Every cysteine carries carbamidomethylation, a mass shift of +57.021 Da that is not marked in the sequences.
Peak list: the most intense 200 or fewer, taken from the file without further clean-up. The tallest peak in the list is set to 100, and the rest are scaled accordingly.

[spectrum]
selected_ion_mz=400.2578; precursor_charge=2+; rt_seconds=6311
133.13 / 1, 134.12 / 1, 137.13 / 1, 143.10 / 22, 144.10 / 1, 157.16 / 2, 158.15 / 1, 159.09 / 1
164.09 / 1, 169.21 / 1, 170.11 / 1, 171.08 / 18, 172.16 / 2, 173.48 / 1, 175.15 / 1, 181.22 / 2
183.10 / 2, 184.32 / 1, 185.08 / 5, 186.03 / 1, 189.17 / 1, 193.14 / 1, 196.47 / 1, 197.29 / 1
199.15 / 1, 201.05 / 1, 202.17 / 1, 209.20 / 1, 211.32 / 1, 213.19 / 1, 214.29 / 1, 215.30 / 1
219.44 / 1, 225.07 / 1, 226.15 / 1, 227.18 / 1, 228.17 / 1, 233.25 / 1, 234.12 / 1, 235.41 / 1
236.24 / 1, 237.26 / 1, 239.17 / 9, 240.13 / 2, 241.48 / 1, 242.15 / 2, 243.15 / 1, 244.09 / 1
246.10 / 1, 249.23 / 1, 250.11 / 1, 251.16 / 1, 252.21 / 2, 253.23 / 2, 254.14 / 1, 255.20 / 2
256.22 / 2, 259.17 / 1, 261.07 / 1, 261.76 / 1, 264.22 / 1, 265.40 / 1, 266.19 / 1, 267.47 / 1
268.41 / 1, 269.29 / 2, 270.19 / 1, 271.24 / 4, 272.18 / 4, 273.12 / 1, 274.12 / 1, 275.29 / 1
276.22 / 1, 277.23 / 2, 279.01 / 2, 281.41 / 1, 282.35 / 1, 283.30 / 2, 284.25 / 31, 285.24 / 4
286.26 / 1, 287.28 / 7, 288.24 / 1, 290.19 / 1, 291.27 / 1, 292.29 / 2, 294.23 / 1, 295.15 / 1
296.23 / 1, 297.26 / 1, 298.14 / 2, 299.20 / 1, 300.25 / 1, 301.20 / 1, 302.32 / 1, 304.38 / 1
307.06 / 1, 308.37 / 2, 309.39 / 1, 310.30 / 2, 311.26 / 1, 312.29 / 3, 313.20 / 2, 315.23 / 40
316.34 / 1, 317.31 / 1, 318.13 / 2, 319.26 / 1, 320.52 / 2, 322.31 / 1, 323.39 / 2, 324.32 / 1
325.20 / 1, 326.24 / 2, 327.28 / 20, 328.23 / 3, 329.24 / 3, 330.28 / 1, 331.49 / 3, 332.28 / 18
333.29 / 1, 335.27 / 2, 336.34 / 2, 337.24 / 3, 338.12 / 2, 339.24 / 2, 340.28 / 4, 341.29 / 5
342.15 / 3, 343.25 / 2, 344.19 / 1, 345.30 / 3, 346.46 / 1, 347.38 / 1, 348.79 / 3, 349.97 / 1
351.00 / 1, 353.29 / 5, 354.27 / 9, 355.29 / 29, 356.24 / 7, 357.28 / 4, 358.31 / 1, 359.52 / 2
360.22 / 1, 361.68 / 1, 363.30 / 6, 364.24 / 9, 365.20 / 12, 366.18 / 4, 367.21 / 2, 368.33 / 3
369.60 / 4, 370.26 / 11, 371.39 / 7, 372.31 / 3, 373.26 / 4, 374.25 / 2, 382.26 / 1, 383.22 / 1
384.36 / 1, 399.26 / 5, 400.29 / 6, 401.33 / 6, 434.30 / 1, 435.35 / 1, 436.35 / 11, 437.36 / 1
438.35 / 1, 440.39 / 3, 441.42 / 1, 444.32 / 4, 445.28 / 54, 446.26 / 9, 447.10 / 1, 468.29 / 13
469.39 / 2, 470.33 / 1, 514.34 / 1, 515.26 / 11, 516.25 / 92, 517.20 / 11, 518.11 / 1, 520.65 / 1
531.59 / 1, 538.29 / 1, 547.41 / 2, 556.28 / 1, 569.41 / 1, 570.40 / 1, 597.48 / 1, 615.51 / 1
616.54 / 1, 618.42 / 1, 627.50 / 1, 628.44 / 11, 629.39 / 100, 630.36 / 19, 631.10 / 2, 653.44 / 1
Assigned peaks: 185.08 y1 +R[+10.0083] | 332.28 y2 +F | 445.28 y3 +I | 516.25 y4 +A | 629.39 y5 +L | 315.23 y5^2 | 171.08 b2 +GI | 284.25 b3 +L | 355.29 b4 +A | 468.29 b5 +I | 337.24 b4-H2O | 143.10 a2 | 256.22 a3 | 327.28 a4 | 356.24 b4 13C | 446.26 y3 13C | 469.39 b5 13C | 517.20 y4 13C | 630.36 y5 13C
Ranking:
* GILAIFR[+10.0083] - 99%
Modifications: a heavy SILAC label on R7; Elemental formula: C32[13C]6H64N6[15N]4O8; Calculated monoisotopic mass: 798.4991 Da; Backbone bonds with an ion: 5 of 6; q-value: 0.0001; From protein: Leiomodin-1 (LMOD1, P29536); Location: 403-409; Order not fixed by the main ion series: G1-I2

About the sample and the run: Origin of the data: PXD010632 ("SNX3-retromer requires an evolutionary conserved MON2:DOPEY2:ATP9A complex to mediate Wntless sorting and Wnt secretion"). Organism: Homo sapiens. Recorded for this sample: strain: RPE-1; material: cell lysate; extract: GFP nanotrap immunoprecipitation; silac channels: GFP (light), GFP-SNX3 (medium), GFP-SNX12 (heavy). Proteins were cut into peptides with trypsin. Peptides were fragmented with CID and the spectra were recorded on LTQ Orbitrap Velos. Fragment m/z values are accurate only to about 0.5.